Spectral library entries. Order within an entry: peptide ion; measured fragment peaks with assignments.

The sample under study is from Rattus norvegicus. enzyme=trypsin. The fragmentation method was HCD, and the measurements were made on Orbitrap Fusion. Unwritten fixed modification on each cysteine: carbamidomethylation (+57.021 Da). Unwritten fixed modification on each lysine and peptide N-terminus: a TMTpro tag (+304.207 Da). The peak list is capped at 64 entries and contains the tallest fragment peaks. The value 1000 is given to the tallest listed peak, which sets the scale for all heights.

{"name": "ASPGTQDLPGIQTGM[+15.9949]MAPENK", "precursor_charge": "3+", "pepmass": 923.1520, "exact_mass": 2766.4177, "peaks": [[139.087,28],[155.081,57,"internal-PG"],[173.498,36],[173.503,21],[230.170,50],[240.171,39],[241.100,33],[244.093,26,"internal-QD"],[268.165,38,"internal-LPG"],[305.214,61,"whole tag"],[345.140,21,"internal-TQD"],[348.257,40,"a1"],[376.251,157,"b1"],[384.187,18,"internal-PGTQ"],[388.288,36],[396.224,51,"internal-PGIQ"],[417.209,66],[435.288,33,"a2"],[444.191,32],[451.320,81,"y1"],[453.209,17],[463.283,268,"b2"],[463.730,23],[472.244,71],[481.249,68],[499.215,72,"internal-PGTQD"],[537.791,22],[565.363,96,"y2"],[570.288,60],[571.319,18],[572.249,17],[586.247,17],[617.357,44,"b4"],[637.333,17],[683.372,37],[692.372,25],[693.446,35],[694.405,28,"y3"],[701.383,399],[713.383,20],[718.405,62,"b5"],[731.393,1000],[791.458,516,"y4"],[811.413,28],[815.433,18],[839.407,57],[846.464,37,"b6"],[862.494,51,"y5"],[883.473,32],[907.475,18],[942.994,49],[943.492,66],[956.991,18],[957.493,27],[961.490,278,"b7"],[993.535,22,"y6"],[1003.520,19],[1046.578,17,"a8"],[1059.545,27],[1074.574,190,"b8"],[1133.594,26,"y8-64"],[1228.648,30,"b10"],[1234.641,16,"y9-64"],[1630.862,18]]}
ID confidence: high, 85%

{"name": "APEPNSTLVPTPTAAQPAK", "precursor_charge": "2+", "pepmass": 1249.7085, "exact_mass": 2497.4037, "peaks": [[173.499,125],[199.107,51,"internal-PT"],[212.103,67,"internal-PN"],[227.102,35,"internal-PE"],[230.170,151],[232.177,41],[233.180,58],[299.135,46,"internal-PNS"],[305.214,176,"whole tag"],[341.181,43,"internal-PTAA"],[348.256,208,"a1"],[376.251,807,"b1"],[382.172,50],[388.288,38],[400.182,40,"internal-PNST"],[438.198,37,"internal-PEPN"],[451.319,365,"y1"],[469.240,72,"internal-PTAAQ"],[490.292,33],[495.256,56],[508.341,149],[513.266,30,"internal-PNSTL"],[522.357,31,"y2"],[539.282,44,"internal-PTPTAA"],[548.372,30],[574.351,71,"a3"],[591.341,34],[602.346,384,"b3"],[608.266,36],[612.335,65,"internal-PNSTLV"],[619.409,1000,"y3"],[623.367,35],[667.340,62],[721.350,44],[729.457,49,"y4-18"],[730.441,109,"y4-17"],[739.363,33],[747.468,66,"y4"],[751.371,58],[813.441,63,"b5"],[818.505,99,"y5"],[839.432,43],[850.439,95],[889.542,38,"y6"],[900.473,54,"b6"],[949.508,105],[983.509,72,"b7-18"],[1001.521,81,"b7"],[1053.561,53],[1086.560,34],[1087.640,133,"y8"],[1096.594,34,"b8-18"],[1097.599,51],[1114.604,162,"b8"],[1185.677,47,"a9"],[1202.114,76],[1202.617,125],[1213.673,139,"b9"],[1214.676,193,"b9 M+1"],[1268.728,30],[1285.742,178,"y10"],[1286.745,189,"y10 M+1"],[1317.664,55],[1384.804,42,"y11"]]}
ID confidence: very high, 99%

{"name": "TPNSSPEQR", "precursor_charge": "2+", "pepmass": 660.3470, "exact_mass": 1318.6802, "peaks": [[158.092,55,"y1-17"],[175.119,310,"y1"],[212.103,49,"internal-PN"],[227.103,81,"internal-PE"],[230.170,140],[232.177,34],[233.180,41],[268.140,57],[269.124,47],[286.151,129,"y2-17"],[299.135,36,"internal-PNS"],[303.178,673,"y2"],[305.214,142,"whole tag"],[343.693,34],[355.161,119,"internal-PEQ"],[362.236,145],[362.272,49],[368.156,39],[372.188,33],[378.267,154,"a1"],[386.167,46,"internal-PNSS"],[388.251,35],[406.262,699,"b1"],[451.320,37],[469.241,37],[494.236,40],[495.220,53],[497.283,74],[512.246,210,"y4-17"],[529.273,176,"y4"],[564.404,1000],[580.828,47],[616.305,71,"y5"],[617.358,61,"b3"],[628.339,69],[638.334,75],[651.342,80,"precursor-18^2+"],[703.337,72,"y6"],[704.390,56,"b4"],[763.427,57,"a5"],[773.411,81,"b5-18"],[791.422,173,"b5"],[800.354,41,"y7-17"],[897.406,88,"y8-17"],[914.432,587,"y8"],[1015.480,42],[1017.517,92,"b7"],[1090.524,84],[1115.525,41],[1119.538,36],[1120.543,42],[1141.531,58],[1142.529,74],[1144.538,35],[1145.543,46],[1146.544,77],[1147.545,98],[1158.551,133],[1159.552,491],[1162.562,357],[1163.564,445],[1164.570,654],[1191.560,33],[1193.568,33]]}
ID confidence: very high, 99%

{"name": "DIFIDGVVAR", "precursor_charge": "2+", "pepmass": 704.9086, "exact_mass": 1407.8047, "peaks": [[120.081,46,"imm(F)"],[136.076,23],[156.077,37],[158.092,53,"y1-17"],[159.092,24],[173.497,59],[173.502,74],[175.119,266,"y1"],[183.149,16],[227.102,15],[229.118,20,"internal-ID"],[229.129,75,"y2-17"],[230.170,77],[233.165,15,"internal-IF-28"],[233.180,33],[246.156,42,"y2"],[256.166,24,"internal-GVV"],[261.160,18,"internal-IF"],[272.124,30,"internal-DGV"],[305.215,59,"whole tag"],[322.241,18],[323.225,31],[327.202,15,"internal-GVVA"],[327.680,15],[328.198,53,"y3-17"],[348.257,16],[376.187,22,"internal-FID"],[397.242,23],[404.282,18],[420.241,171,"b1"],[434.256,21],[444.293,15,"y4"],[451.320,61],[483.266,28],[483.304,21],[484.288,23,"y5-17"],[501.314,1000,"y5"],[505.330,24,"a2"],[532.277,20],[533.325,96,"b2"],[616.342,38,"y6"],[680.394,172,"b3"],[729.425,15,"y7"],[793.478,44,"b4"],[876.494,59,"y8"],[908.505,107,"b5"],[965.526,96,"b6"],[989.577,329,"y9"],[1064.595,72,"b7"],[1104.602,23],[1176.640,15],[1177.637,27],[1179.650,27],[1230.650,35],[1233.665,14],[1234.661,19],[1236.669,40],[1247.675,232],[1248.676,246],[1251.688,112],[1252.689,113],[1253.693,236],[1277.679,19],[1281.687,17]]}
ID confidence: very high, 99%

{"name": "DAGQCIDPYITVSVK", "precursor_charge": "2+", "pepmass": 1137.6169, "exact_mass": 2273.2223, "peaks": [[173.497,283],[173.502,316],[175.119,67],[175.156,38],[201.123,41,"internal-TV"],[230.170,222],[232.177,50],[233.128,68,"internal-PY-28"],[233.180,117],[261.123,95,"internal-PY"],[305.214,258,"whole tag"],[348.256,43],[374.208,68,"internal-PYI"],[376.150,55,"internal-DPY"],[388.288,68],[389.149,67,"internal-CID"],[392.247,76,"a1"],[418.298,40],[420.241,460,"b1"],[451.320,747,"y1"],[452.282,49],[457.245,95],[475.255,41,"internal-PYIT"],[491.278,150,"b2"],[505.330,100],[538.353,34],[548.300,110,"b3"],[550.389,257,"y2"],[556.312,42],[565.326,65],[565.362,42],[581.280,51],[604.399,126],[625.334,38],[637.420,489,"y3"],[648.363,49,"a4"],[676.358,307,"b4"],[705.446,46],[725.380,63],[736.489,136,"y4"],[745.381,55],[802.030,35],[808.394,116,"a5"],[820.473,313],[836.389,303,"b5"],[837.536,292,"y5"],[858.465,39],[921.478,81,"a6"],[933.558,56],[949.473,243,"b6"],[950.621,70,"y6"],[1032.625,74],[1046.492,40,"b7-18"],[1050.599,38],[1062.494,67],[1064.499,1000,"b7"],[1161.552,40,"b8"],[1174.920,43],[1210.736,286,"y8"],[1296.620,47,"a9"],[1324.615,146,"b9"],[1437.695,72,"b10"],[1538.745,34,"b11"],[1619.811,41,"b12-18"]]}
ID confidence: very high, 99%